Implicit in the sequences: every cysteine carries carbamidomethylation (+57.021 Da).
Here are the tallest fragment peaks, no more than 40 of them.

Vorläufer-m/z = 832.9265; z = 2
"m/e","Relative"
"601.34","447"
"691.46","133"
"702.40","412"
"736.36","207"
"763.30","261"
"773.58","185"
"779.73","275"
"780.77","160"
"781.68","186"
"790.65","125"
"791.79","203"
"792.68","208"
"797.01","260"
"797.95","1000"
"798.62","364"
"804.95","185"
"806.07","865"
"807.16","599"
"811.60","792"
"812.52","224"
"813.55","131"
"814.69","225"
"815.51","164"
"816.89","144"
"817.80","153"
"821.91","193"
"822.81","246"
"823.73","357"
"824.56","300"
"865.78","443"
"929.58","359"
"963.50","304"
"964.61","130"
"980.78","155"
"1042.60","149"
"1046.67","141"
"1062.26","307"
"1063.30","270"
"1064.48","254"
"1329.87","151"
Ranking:
* YCLWLVGATPSEIR: fairly confident
PTMs: only the fixed ones | Theoretical neutral mass: 1663.8392 Da | Precursor mass error: -0.5 ppm | Cleavages seen: 4 of 13
Assigned peaks: y5 at 601.34, y6 at 702.40, y9 at 929.58, y10 at 1042.60, b5 at 736.36, b8 at 963.50, precursor-H2O(2+) at 823.73, b8 isotope at 964.61

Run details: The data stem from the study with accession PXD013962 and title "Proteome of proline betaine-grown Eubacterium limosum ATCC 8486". The biological source of the sample is Eubacterium limosum. The study asks which enzymes let the human gut acetogen Eubacterium limosum demethylate proline betaine to N-methyl proline. Cells grown on defined medium with proline betaine were profiled by proteomics, and the proteomes were compared with lactate-grown cells to find the proline betaine:tetrahydrofolate methyltransferase system. The digestion used trypsin. Instrument = Orbitrap Fusion. Fragments were measured at unit resolution, so match them within 0.5 m/z.